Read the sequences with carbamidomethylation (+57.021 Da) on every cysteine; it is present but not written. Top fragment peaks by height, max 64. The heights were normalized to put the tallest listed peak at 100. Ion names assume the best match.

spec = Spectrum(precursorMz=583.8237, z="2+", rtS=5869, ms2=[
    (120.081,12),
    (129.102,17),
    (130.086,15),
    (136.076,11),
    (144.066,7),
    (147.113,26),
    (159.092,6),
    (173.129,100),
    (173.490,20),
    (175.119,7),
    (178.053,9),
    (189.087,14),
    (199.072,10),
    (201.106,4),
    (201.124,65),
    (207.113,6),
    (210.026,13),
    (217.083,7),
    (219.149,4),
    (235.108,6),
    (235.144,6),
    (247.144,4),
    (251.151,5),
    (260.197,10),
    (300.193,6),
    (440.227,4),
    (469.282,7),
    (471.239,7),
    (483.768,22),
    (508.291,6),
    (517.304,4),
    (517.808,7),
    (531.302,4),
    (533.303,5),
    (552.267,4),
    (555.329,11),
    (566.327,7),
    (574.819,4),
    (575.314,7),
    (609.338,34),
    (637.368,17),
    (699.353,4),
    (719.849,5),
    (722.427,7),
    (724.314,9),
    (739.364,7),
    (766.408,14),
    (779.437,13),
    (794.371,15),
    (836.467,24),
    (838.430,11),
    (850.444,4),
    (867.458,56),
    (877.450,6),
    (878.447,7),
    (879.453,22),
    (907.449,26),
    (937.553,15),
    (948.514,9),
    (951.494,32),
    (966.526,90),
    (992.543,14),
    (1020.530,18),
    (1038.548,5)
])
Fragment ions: 147.113 [y1]; 260.197 [y2]; 766.408 [y7]; 867.458 [y8]; 966.526 [y9]; 483.768 [y9(2+)]; 533.303 [y10(2+)]; 201.124 [b2]; 300.193 [b3]; 552.267 [b5]; 794.371 [b8]; 907.449 [b9]; 1020.530 [b10]; 129.102 [y1-H2O]; 130.086 [y1-NH3]; 850.444 [y8-NH3]; 948.514 [y9-H2O]; 173.129 [a2]; 879.453 [a9]; 992.543 [a10]; 574.819 [prec-H2O(2+)]; 575.314 [prec-NH3(2+)]
Putative peptide: TVVTEAGNLLK, carrying a sodium ion in place of a proton (+21.982 Da) at an undetermined site
Estimated probability: 0.90
Lower-ranked matches: n/a
Protein: Prosaposin (Psap, Q61207)
Neutral mass: 1165.633 Da

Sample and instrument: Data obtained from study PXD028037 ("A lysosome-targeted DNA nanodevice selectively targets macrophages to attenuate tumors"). The sample originates from Mus musculus. Cells lysed in 4% sodium deoxycholate, reduced with DTT, alkylated with iodoacetamide, trypsin digested overnight, SDC removed by TFA precipitation, desalted on Oasis HLB µElution plate; LC-MS/MS on Orbitrap Fusion Lumos. Protein cleavage by trypsin. Mass spectrometer: Orbitrap Fusion Lumos. Fragmentation method: HCD.